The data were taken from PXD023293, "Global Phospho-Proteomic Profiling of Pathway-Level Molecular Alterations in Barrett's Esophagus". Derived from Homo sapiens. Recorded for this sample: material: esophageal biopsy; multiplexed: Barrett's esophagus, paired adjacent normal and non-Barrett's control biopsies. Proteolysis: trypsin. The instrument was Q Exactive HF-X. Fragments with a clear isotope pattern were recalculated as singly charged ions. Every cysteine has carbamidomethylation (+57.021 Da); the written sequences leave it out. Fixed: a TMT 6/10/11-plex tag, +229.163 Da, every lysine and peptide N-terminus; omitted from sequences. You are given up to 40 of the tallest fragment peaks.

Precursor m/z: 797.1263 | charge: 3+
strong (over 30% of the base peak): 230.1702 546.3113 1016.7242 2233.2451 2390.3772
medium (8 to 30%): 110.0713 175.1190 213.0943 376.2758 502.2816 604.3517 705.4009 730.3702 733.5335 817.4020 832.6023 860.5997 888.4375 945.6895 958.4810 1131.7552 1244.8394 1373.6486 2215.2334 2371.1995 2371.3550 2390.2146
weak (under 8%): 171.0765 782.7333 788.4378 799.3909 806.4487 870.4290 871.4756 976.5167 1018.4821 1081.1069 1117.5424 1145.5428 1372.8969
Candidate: GSGAGGGGSAEQLDALVKK [confident, 99%]
Modifications: only the fixed ones
Calculated monoisotopic mass: 2388.3581 Da
Error: -0.4 ppm
Share of listed intensity explained: 42%
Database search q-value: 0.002
Protein: Glutaredoxin-related protein 5, mitochondrial (GLRX5, Q86SX6)
Observed mass: 2388.357 Da
Cleavage: one end was not made by the enzyme
Residues whose order the peaks leave open: G1-A4
Interpreted peaks: 376.2758 y1, 733.5335 y2, 832.6023 y3, 945.6895 y4, 1016.7242 y5, 1131.7552 y6, 1244.8394 y7, 1372.8969 y8, 502.2816 b4, 730.3702 b8, 817.4020 b9, 888.4375 b10, 1145.5428 b12, 1373.6486 b14, 799.3909 b9-18, 870.4290 b10-18, 1117.5424 a12, 230.1702 tag ion